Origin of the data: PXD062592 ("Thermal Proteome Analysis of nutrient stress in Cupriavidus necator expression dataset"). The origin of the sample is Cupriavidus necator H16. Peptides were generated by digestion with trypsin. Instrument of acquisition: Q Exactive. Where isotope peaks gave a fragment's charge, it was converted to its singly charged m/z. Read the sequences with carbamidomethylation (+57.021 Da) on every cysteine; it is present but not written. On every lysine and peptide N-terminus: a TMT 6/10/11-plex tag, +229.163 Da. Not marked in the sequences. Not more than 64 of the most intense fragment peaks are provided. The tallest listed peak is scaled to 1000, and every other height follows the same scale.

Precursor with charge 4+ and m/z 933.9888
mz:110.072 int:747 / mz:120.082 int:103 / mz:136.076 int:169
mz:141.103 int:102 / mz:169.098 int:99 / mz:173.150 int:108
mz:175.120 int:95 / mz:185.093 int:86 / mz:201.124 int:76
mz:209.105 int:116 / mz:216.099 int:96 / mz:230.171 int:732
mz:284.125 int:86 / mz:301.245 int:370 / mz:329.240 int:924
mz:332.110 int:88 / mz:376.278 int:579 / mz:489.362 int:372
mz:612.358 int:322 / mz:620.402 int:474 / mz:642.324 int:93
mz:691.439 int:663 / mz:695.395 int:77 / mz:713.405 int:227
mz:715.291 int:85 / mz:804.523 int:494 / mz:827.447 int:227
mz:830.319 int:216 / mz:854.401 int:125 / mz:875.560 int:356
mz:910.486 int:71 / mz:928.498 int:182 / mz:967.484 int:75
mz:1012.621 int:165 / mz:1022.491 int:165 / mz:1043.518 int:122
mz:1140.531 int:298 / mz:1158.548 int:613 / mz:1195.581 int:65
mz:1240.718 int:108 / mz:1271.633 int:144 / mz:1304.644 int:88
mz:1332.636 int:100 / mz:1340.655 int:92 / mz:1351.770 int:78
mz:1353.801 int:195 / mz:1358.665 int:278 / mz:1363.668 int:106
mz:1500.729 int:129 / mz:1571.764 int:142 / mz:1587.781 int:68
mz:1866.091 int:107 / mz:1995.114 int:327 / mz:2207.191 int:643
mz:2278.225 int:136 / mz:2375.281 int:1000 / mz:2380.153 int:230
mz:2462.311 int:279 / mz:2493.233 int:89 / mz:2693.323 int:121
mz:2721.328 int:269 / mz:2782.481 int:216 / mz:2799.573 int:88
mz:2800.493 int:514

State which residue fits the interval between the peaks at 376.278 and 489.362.
The observed gap, 113.084, agrees with the residue mass of leucine or isoleucine (L/I), 113.084.

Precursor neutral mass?
The m/z less the proton mass (1.00728), all multiplied by 4, is 3731.926 Da.

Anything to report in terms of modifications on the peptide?
No, none.

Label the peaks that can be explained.
376.278 (y1), 489.362 (y2), 620.402 (y3), 691.439 (y4), 804.523 (y5), 875.560 (y6), 1012.621 (y7), 1240.718 (y9), 1353.801 (y10), 1995.114 (y16), 2207.191 (y18), 2278.225 (y19), 2375.281 (y20), 2462.311 (y21), 329.240 (b1), 612.358 (b4), 713.405 (b5), 827.447 (b6), 928.498 (b7), 1043.518 (b8), 1158.548 (b9), 1271.633 (b10), 1358.665 (b11), 2380.153 (b21), 2493.233 (b22), 2721.328 (b24), 695.395 (b5-H2O), 910.486 (b7-H2O), 1140.531 (b9-H2O), 1340.655 (b11-H2O), 301.245 (a1), 2693.323 (a24), 141.103 (int(PA-CO)), 169.098 (int(PA)), 185.093 (int(SP)), 201.124 (int(LS)), 209.105 (int(HA)), 216.099 (int(TN)), 284.125 (int(PGE)), 332.110 (int(TDD)), 642.324 (int(PDATTR)), 110.072 (imm H), 230.171 (cleaved tag)

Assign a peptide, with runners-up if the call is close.
- VPGETNTDDLSPAPDATTRPDIPMHALAMLK	99%

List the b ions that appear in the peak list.
b1, b4, b5, b6, b7, b8, b9, b10, b11, b21, b22 and b24.

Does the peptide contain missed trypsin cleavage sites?
Missed sites: 0.

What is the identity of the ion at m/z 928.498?
The peak at m/z 928.498 belongs to b7, i.e. the first 7 residues (VPGETNT), charge 1+.

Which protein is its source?
Aconitate hydratase B (acnB, Q0K3Q9), residues 173 to 203.